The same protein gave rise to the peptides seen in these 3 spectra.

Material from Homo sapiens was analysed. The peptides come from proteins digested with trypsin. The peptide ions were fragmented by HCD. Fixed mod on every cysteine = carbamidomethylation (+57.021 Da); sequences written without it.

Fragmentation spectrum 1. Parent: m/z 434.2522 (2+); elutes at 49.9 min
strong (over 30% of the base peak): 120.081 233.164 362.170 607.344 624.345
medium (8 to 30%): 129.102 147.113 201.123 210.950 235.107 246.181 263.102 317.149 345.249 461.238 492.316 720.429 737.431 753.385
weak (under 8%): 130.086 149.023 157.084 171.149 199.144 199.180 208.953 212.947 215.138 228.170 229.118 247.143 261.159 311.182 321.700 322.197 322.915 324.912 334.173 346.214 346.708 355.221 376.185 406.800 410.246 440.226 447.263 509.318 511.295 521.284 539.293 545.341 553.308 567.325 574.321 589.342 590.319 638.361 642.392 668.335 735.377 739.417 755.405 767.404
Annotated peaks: [(120.081, "imm(F)"), (129.102, "y1-18"), (130.086, "y1-17"), (147.113, "y1"), (171.149, "internal-VV-28"), (199.144, "internal-VV"), (201.123, "internal-IN[+0.9840]-28"), (228.170, "y2-18"), (229.118, "internal-IN[+0.9840]"), (233.164, "a2"), (235.107, "internal-N[+0.9840]F-28"), (246.181, "y2"), (247.143, "internal-FV"), (261.159, "b2"), (263.102, "internal-N[+0.9840]F"), (345.249, "y3"), (346.214, "internal-FVV"), (362.170, "internal-N[+0.9840]FV"), (376.185, "b3"), (461.238, "internal-N[+0.9840]FVV"), (492.316, "y4"), (590.319, "y5-17"), (607.344, "y5"), (720.429, "y6")]
Rank 1: FIN[+0.9840]FVVK
Confidence in the match: 0.99

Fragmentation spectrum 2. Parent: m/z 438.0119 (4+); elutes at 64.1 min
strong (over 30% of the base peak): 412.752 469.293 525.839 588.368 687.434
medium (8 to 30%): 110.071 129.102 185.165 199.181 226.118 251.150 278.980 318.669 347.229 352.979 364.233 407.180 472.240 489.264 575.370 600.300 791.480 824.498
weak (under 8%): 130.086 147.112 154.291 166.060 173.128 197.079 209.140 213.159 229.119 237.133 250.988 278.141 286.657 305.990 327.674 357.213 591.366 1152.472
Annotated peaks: [(110.071, "imm(H)"), (129.102, "y1-18"), (130.086, "y1-17"), (147.112, "y1"), (185.165, "internal-VI-28"), (209.140, "internal-HV-28"), (213.159, "internal-VI"), (226.118, "b2-18"), (229.119, "internal-LD"), (237.133, "internal-HV"), (251.150, "internal-IH"), (347.229, "y3"), (357.213, "b3"), (364.233, "internal-IIH"), (412.752, "y8^2"), (469.293, "y9^2"), (472.240, "b4"), (525.839, "y10^2"), (575.370, "y11^2"), (588.368, "y6"), (600.300, "b5"), (687.434, "y7"), (824.498, "y8")]
Rank 1: DKLDQVIIHVGALSLK
Confidence in the match: 0.99

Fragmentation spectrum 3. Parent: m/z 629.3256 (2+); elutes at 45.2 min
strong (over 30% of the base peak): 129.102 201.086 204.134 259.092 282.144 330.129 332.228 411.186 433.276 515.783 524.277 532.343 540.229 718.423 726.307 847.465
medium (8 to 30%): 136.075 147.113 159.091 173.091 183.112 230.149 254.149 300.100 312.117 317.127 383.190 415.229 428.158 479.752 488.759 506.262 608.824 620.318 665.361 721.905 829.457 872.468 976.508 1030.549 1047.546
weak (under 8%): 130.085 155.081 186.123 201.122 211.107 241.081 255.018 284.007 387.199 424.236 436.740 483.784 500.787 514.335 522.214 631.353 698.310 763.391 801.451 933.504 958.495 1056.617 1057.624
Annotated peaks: [(129.102, "y1-18"), (130.085, "y1-17"), (147.113, "y1"), (159.091, "imm(W)"), (173.091, "internal-AE-28"), (183.112, "a2"), (186.123, "y2-18"), (201.086, "internal-AE"), (201.122, "internal-VT"), (204.134, "y2"), (211.107, "b2"), (230.149, "internal-TK"), (241.081, "internal-EE-18"), (254.149, "a3"), (259.092, "internal-EE"), (282.144, "b3"), (312.117, "internal-AEE-18"), (330.129, "internal-AEE"), (332.228, "y3"), (383.190, "a4"), (387.199, "internal-WVT"), (411.186, "b4"), (415.229, "y7-18^2"), (424.236, "y7^2"), (433.276, "y4"), (479.752, "y8-18^2"), (488.759, "y8^2"), (514.335, "y5-18"), (522.214, "b5-18"), (524.277, "y9^2"), (532.343, "y5"), (540.229, "b5"), (620.318, "parent-18^2"), (698.310, "a6"), (718.423, "y6"), (726.307, "b6"), (829.457, "y7-18"), (847.465, "y7"), (958.495, "y8-18"), (976.508, "y8"), (1047.546, "y9")]
Rank 1: [-17.0265]-QVAEEWVTKGK
Confidence in the match: 0.99

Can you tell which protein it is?
N-acetylneuraminate lyase (NPL, Q9BXD5).

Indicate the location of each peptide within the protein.
QVAEEWVTKGK (65-75), DKLDQVIIHVGALSLK (76-91), FINFVVK (252-258).

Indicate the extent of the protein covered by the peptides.
34 of 320 residues (11%).